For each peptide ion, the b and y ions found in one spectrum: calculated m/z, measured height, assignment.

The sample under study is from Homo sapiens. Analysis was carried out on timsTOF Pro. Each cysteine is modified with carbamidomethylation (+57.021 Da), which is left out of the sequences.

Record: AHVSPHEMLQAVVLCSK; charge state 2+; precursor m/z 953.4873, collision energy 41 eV
209.103: 30 (b2),
308.172: 53 (b3),
394.175: 60 (y3),
395.204: 100 (b4),
507.260: 93 (y4),
606.328: 46 (y5),
758.358: 13 (b7),
776.433: 14 (y7),
889.398: 39 (b8),
1017.576: 49 (y9),
1201.578: 13 (b11),
1300.647: 51 (b12),
1598.803: 12 (y14)

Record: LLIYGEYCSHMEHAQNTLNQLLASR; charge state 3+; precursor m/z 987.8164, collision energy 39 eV
227.175: 100 (b2),
503.323: 43 (b4),
689.387: 12 (b6),
733.397: 36 (y13^2),
863.439: 70 (y15^2),
975.484: 43 (y17^2),
1055.500: 54 (y18^2),
1137.031: 26 (y19^2),
1138.017: 25 (b19^2),
1202.047: 96 (b20^2),
1230.063: 40 (y21^2),
1311.595: 45 (y22^2)

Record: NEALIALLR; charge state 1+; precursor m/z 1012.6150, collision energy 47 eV
244.093: 11 (b2),
288.203: 79 (y2),
315.130: 13 (b3),
428.214: 11 (b4),
472.324: 62 (y4),
541.298: 25 (b5),
612.335: 52 (b6),
725.419: 49 (b7),
769.529: 100 (y7),
838.503: 13 (b8),
898.572: 13 (y8)

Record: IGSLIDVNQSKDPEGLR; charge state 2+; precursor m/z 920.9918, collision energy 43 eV
258.145: 16 (b3),
288.203: 16 (y2),
345.224: 19 (y3),
371.229: 23 (b4),
484.313: 29 (b5),
571.320: 100 (y5),
599.340: 16 (b6),
686.347: 24 (y6),
698.408: 9 (b7),
812.451: 5 (b8),
814.442: 8 (y7),
901.474: 4 (y8),
940.510: 18 (b9),
1027.542: 14 (b10),
1029.532: 15 (y9),
1143.575: 16 (y10),
1155.637: 4 (b11),
1242.644: 24 (y11),
1270.664: 10 (b12),
1357.671: 22 (y12),
1470.755: 12 (y13),
1553.781: 16 (b15)

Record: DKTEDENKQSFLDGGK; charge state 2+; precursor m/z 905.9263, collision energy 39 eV
261.156: 67 (y3),
376.183: 42 (y4),
474.219: 61 (b4),
489.267: 52 (y5),
589.246: 32 (b5),
636.335: 44 (y6),
718.289: 20 (b6),
723.367: 100 (y7),
832.332: 73 (b7),
851.426: 10 (y8),
960.427: 10 (b8),
979.521: 53 (y9),
1088.485: 30 (b9),
1093.564: 20 (y10),
1175.517: 10 (b10),
1222.606: 24 (y11),
1322.586: 30 (b11),
1550.697: 39 (b13)

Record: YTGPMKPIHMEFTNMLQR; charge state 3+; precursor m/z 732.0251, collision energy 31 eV
265.118: 62 (b2),
381.700: 100 (y6^2),
416.262: 47 (y3),
455.234: 32 (y7^2),
513.266: 62 (b9^2),
578.786: 83 (b10^2),
585.276: 56 (y9^2),
643.307: 61 (b11^2),
653.805: 48 (y10^2),
661.345: 70 (y5),
678.328: 69 (b6),
716.841: 24 (b12^2),
758.874: 11 (y12^2),
762.393: 66 (y6),
767.365: 24 (b13^2),
822.921: 60 (y13^2),
824.387: 11 (b14^2),
888.441: 46 (y14^2),
888.465: 22 (b8),
909.461: 55 (y7),
936.968: 26 (y15^2),
946.449: 33 (b16^2),
965.478: 34 (y16^2),
1010.478: 12 (b17^2),
1016.002: 26 (y17^2),
1038.504: 26 (y8)

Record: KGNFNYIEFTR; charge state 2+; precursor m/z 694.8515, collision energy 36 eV
276.167: 66 (y2),
300.167: 37 (b3),
423.235: 100 (y3),
447.235: 47 (b4),
552.278: 66 (y4),
561.278: 72 (b5),
665.362: 60 (y5),
724.341: 21 (b6),
828.425: 75 (y6),
837.425: 40 (b7),
942.468: 33 (y7),
966.468: 34 (b8),
1089.536: 53 (y8),
1203.579: 41 (y9),
1214.584: 10 (b10),
1260.601: 53 (y10)